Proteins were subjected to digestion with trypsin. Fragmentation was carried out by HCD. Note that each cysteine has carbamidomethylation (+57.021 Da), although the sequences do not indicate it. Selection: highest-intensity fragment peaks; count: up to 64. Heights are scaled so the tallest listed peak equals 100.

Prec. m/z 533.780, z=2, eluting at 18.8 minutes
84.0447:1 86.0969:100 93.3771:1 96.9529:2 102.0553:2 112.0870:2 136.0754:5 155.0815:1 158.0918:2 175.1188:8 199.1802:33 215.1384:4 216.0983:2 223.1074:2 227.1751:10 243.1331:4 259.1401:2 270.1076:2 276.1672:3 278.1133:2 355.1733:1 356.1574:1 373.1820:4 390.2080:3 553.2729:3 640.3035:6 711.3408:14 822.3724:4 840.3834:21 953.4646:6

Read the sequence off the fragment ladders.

The precursor ion at m/z 533.780 carries charge 2+, so its neutral mass is 1065.545 Da.

Reading from the C-terminal end, the y series starts at water plus a proton (19.018):
y1 175.1188: +156.1010 = R
y2 276.1672: +101.0484 = T
y3 390.2080: +114.0408 = N
y4 553.2729: +163.0649 = Y
y5 640.3035: +87.0306 = S
y6 711.3408: +71.0373 = A
y7 840.3834: +129.0426 = E
y8 953.4646: +113.0812 = L/I
Spacing between the final y ion and MH+: 113.09 = L/I

The peptide comes out as ILEASYNTR, calculated mass 1065.545 Da. The steps do not tell L from I, so the letters chosen there are not shown by the ladders.

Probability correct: 99%
Fragment annotation: Imm-E-H2O 84.0447, Imm-L/I 86.0969, Imm-E 102.0553, Imm-R-NH3 112.0870, Imm-Y 136.0754, y1-NH3 158.0918, y1 175.1188, a2 199.1802, int. LE-CO 215.1384, int. NT 216.0983, b2 227.1751, int. LE 243.1331, y2-NH3 259.1401, y2 276.1672, int. YN 278.1133, y3-NH3 373.1820, y3 390.2080, y4 553.2729, y5 640.3035, y6 711.3408, y7-H2O 822.3724, y7 840.3834, y8 953.4646